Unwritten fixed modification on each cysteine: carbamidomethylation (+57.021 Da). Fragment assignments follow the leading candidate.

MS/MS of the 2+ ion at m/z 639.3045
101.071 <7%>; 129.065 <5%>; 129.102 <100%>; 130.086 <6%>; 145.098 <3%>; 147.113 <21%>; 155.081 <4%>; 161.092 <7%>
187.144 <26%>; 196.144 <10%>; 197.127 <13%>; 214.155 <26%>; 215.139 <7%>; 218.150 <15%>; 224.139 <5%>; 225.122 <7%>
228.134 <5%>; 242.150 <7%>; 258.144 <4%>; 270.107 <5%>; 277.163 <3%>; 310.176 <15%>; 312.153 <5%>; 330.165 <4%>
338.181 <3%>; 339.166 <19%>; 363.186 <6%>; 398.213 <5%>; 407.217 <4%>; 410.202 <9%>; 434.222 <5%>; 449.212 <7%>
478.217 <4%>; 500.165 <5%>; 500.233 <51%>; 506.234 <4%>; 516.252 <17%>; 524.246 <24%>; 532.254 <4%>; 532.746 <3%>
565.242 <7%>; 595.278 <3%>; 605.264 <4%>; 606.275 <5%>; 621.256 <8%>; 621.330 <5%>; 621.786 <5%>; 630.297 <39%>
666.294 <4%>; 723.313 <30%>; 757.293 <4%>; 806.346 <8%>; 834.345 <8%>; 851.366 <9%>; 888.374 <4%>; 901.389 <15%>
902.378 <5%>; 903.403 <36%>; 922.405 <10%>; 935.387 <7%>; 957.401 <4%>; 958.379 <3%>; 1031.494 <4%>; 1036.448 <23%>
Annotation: {"147.113": "y1+", "363.186": "y3+", "478.217": "y4+", "565.242": "y5+", "666.294": "y6+", "723.313": "y7+", "851.366": "y8+", "922.405": "y9+", "1036.448": "y10+", "242.150": "b2+", "129.102": "y1-H2O+", "130.086": "y1-NH3+", "258.144": "y2-H2O+", "834.345": "y8-NH3+", "224.139": "b2-H2O+", "225.122": "b2-NH3+", "338.181": "b3-H2O+", "339.166": "b3-NH3+", "410.202": "b4-NH3+", "595.278": "b6-NH3+", "101.071": "a1+", "214.155": "a2+", "630.297": "precursor-H2O++"}
Assignment: QINAQGTSDSEK, near certain, 99%
Formula: C50H84N16O23; Precursor error: +3.9 ppm; Matched intensity: 49%; From protein: ATP synthase subunit alpha, mitochondrial (ATPA, P26854); Order not fixed by the main ion series: Q1-I2, S10-E11

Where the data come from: Sample from Marchantia polymorpha. Sample details: run type: fraction series; material: thallus with rhizoids; pooled conditions: Tak-1, Tak-2, Mpfer-1, Mpmri-1; extract: strong cation exchange fractionation; fraction: SCX fraction 5. The digesting enzyme was trypsin. Mass spectrometer: Q Exactive Plus. Fragmentation method: HCD.